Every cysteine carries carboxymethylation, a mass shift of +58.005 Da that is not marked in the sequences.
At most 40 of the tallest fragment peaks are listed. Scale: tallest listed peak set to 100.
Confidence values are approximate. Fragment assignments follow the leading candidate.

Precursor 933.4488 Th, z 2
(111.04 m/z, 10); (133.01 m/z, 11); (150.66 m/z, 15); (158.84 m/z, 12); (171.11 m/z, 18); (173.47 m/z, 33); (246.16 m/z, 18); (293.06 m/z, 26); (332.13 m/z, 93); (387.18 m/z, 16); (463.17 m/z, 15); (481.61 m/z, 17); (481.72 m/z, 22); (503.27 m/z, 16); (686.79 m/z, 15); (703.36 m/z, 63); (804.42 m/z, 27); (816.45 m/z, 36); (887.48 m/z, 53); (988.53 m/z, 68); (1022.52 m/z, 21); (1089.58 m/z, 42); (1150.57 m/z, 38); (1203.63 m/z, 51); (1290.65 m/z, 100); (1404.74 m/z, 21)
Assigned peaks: 246.16: y2 +AR, 503.27: y4 +AW, 703.36: y6 +AE, 816.45: y7 +I, 887.48: y8 +A, 988.53: y9 +T, 1089.58: y10 +T, 1203.63: y11 +N, 1290.65: y12 +S, 171.11: b2 +AV, 332.13: b3 +C, 463.17: b4 +M, 293.06: int(CM)
Best match: AVCMLSNTTAIAEAWAR
Match probability: 0.99
PTMs: only the fixed ones; Chemical formula: C79H128N22O26S2; Share of listed intensity explained: 70%; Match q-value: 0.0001

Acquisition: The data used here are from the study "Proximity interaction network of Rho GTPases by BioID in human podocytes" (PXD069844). This sample is of Homo sapiens origin. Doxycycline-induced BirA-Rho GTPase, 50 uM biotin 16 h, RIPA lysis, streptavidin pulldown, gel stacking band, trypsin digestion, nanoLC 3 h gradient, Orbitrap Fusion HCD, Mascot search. The protease here was trypsin. Analysis was carried out on Orbitrap Fusion.